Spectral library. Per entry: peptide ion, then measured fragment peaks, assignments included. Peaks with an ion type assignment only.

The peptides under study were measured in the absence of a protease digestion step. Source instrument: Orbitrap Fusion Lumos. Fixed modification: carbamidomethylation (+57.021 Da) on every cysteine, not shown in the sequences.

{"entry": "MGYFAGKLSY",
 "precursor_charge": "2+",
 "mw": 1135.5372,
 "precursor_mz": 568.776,
 "msms": [[104.053, 22, "imm(M)"], [120.080, 20, "imm(F)"], [136.075, 100, "imm(Y)"], [182.081, 28, "y1"], [189.069, 21, "b2"], [257.160, 10, "internal AGK"], [269.112, 11, "y2"], [352.131, 39, "b3"], [368.160, 7, "internal GYF"], [370.243, 15, "internal AGKL"], [404.227, 10, "internal FAGK"], [638.349, 62, "y6"], [785.417, 58, "y7"], [948.482, 17, "y8"], [1005.499, 36, "y9"]]}
Conf.: 0.99